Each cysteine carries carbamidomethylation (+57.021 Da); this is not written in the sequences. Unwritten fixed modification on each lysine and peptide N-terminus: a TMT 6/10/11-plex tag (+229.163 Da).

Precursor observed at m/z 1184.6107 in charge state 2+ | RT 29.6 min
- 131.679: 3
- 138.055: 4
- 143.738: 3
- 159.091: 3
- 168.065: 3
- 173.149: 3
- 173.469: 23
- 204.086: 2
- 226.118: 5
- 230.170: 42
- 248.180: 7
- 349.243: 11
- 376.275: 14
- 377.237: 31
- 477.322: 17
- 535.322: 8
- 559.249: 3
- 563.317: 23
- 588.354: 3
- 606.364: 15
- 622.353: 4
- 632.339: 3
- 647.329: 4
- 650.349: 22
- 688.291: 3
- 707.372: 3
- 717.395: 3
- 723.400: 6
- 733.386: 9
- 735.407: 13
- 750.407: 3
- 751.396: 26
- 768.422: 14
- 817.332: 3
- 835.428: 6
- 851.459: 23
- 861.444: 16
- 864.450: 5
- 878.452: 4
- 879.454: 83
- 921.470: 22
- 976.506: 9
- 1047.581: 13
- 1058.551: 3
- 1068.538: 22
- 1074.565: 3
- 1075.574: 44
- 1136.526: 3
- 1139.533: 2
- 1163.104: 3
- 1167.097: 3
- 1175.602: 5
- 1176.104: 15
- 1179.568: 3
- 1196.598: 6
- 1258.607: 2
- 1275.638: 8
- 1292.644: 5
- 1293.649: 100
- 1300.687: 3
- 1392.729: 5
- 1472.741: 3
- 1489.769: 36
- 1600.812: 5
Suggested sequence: FWSTQPVPQFGEEETK
Estimated probability: 99%
Formula: C104[13C]8H164N22[15N]2O32
Calculated mass: 2367.2153 Da
Precursor mass error: -3.5 ppm
Share of listed intensity explained: 87%
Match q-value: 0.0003
From protein: Glycylpeptide N-tetradecanoyltransferase (CTHT_0018070, G0S2Q3)
Location: 168-183
Taxon: Chaetomium thermophilum
Precursor neutral mass: 2367.207 Da
Order not fixed by the main ion series: none
Explained peaks: y1 376.275, y2 477.322, y3 606.364, y4 735.407, y5 864.450, y6 921.470, y7 1068.538, y8 1196.598, y9 1293.649, y9^2 647.329, y10 1392.729, y11 1489.769, b1 377.237, b2 563.317, b3 650.349, b4 751.396, b5 879.454, b6 976.506, b7 1075.574, b9 1300.687, y3-18 588.354, y4-18 717.395, y8-17 1179.568, y9-18 1275.638, y11-17 1472.741, y12-17 1600.812, b3-18 632.339, b4-18 733.386, b5-18 861.444, b7-17 1058.551, a1 349.243, a2 535.322, a3 622.353, a4 723.400, a5 851.459, a7 1047.581, p-18^2 1175.602, p-17^2 1176.104, int(QP) 226.118, int(PQFGE) 559.249, int(PQFGEE) 688.291, imm W 159.091, cleaved tag 230.170

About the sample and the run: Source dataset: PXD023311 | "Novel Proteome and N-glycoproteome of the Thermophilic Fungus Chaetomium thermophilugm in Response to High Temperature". Organism: Thermochaetoides thermophila. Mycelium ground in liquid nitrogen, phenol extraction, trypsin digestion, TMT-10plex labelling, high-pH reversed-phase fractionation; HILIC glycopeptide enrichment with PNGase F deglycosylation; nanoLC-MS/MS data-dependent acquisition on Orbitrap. Sample details: strain: CGMCC 3.17990; material: mycelium; medium: CCM medium; time: 3 days growth; temperature: 30, 50 and 55 °C mixed in one TMT set; fraction: 18. Proteolytic enzyme: trypsin. Note that the data were acquired on Q Exactive Plus with HCD fragmentation.